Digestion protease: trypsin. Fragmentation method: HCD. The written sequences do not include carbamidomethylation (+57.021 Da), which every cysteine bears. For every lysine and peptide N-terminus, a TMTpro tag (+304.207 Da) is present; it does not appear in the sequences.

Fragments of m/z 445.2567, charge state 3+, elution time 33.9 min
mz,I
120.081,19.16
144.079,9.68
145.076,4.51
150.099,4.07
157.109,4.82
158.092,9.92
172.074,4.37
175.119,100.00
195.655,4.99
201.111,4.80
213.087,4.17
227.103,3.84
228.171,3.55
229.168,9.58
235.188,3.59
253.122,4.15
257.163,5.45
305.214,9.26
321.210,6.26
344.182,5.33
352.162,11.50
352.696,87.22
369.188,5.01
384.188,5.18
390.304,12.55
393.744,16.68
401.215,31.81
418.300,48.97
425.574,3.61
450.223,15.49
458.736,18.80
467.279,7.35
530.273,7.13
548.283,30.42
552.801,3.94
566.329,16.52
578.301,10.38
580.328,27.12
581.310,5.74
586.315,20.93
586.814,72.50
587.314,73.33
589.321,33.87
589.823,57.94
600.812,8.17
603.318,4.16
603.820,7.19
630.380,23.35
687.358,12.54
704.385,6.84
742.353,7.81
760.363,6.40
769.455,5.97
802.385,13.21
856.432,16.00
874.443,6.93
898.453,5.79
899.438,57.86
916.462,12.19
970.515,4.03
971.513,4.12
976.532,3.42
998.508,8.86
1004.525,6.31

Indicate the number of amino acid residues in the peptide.
8 residues.

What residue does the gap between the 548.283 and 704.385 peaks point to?
Observed difference: 156.102. Matching residue: arginine (R). Residue mass: 156.101.

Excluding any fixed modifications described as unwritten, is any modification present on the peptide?
No, there is none to report.

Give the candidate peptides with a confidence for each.
#1 IPDRFPER (0.99)

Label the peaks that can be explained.
175.119 [y1]; 352.696 [y5(2+)]; 899.438 [y7-NH3]; 418.300 [b1]; 401.215 [y3]; 548.283 [y4]; 580.328 [b7(2+)]; 630.380 [b3]; 120.081 [imm. F]; 458.736 [y7(2+)]; 393.744 [b4(2+)]; 450.223 [y7-NH3(2+)]; 802.385 [y6-NH3]; 390.304 [a1]; 687.358 [y5-NH3]; 916.462 [y7]; 158.092 [y1-NH3]; 305.214 [tag ion]; 742.353 [int PDRFPE]; 467.279 [b5(2+)]; 530.273 [y4-H2O]; 704.385 [y5]; 769.455 [b4-NH3]; 898.453 [y7-H2O]; 344.182 [y5-NH3(2+)]; 384.188 [y3-NH3]; 369.188 [int PDR]; 157.109 [y1-H2O]; 201.111 [y3(2+)]; 213.087 [int PD]; 227.103 [int PE]

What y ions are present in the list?
y1, y3, y4, y5 and y7.